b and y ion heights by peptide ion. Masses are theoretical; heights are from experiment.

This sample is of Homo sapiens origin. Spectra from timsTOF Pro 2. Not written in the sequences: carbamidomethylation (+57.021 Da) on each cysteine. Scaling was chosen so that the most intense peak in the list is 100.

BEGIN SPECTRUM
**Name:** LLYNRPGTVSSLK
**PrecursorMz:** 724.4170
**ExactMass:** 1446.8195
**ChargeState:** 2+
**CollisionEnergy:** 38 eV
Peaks
1. 260.197		23 (y(2))
2. 347.229		21 (y(3))
3. 390.239		64 (b(3))
4. 434.261		65 (y(4))
5. 504.282		29 (b(4))
6. 533.329		35 (y(5))
7. 634.377		12 (y(6))
8. 660.383		100 (b(5))
9. 691.398		10 (y(7))
10. 757.436		24 (b(6))
11. 788.451		58 (y(8))
12. 814.457		16 (b(7))
13. 915.505		56 (b(8))
14. 944.552		44 (y(9))
15. 1014.573		73 (b(9))
16. 1058.595		21 (y(10))
17. 1101.605		63 (b(10))
18. 1188.637		52 (b(11))
19. 1221.659		29 (y(11))
20. 1301.721		22 (b(12))
21. 1334.743		14 (y(12))
END SPECTRUM

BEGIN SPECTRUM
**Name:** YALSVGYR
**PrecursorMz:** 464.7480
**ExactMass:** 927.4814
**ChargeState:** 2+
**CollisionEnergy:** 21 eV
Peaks
1. 395.204		53 (y(3))
2. 435.224		47 (b(4))
3. 494.272		53 (y(4))
4. 581.304		57 (y(5))
5. 694.388		100 (y(6))
6. 765.425		68 (y(7))
END SPECTRUM

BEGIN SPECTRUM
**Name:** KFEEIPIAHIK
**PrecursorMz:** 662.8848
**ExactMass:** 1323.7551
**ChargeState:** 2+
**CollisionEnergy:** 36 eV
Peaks
1. 405.213		78 (b(3))
2. 468.293		100 (y(4))
3. 647.340		46 (b(5))
4. 678.430		62 (y(6))
5. 744.393		70 (b(6))
6. 791.514		83 (y(7))
7. 857.477		86 (b(7))
8. 920.556		46 (y(8))
9. 928.514		82 (b(8))
10. 1049.599		42 (y(9))
11. 1065.573		39 (b(9))
12. 1196.667		56 (y(10))
END SPECTRUM

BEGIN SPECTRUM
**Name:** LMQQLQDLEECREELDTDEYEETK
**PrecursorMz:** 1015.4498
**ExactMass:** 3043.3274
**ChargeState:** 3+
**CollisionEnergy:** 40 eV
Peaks
1. 373.190		97 (b(3))
2. 501.249		36 (b(4))
3. 506.246		54 (y(4))
4. 614.333		74 (b(5))
5. 669.309		57 (y(5))
6. 742.392		69 (b(6))
7. 798.352		41 (y(6))
8. 901.906		83 (b(14) 2+)
9. 913.379		38 (y(7))
10. 973.402		66 (y(15) 2+)
11. 1014.426		51 (y(8))
12. 1015.962		94 (b(16) 2+)
13. 1094.465		100 (y(17) 2+)
14. 1129.453		37 (y(9))
15. 1216.008		74 (y(19) 2+)
16. 1242.537		78 (y(10))
END SPECTRUM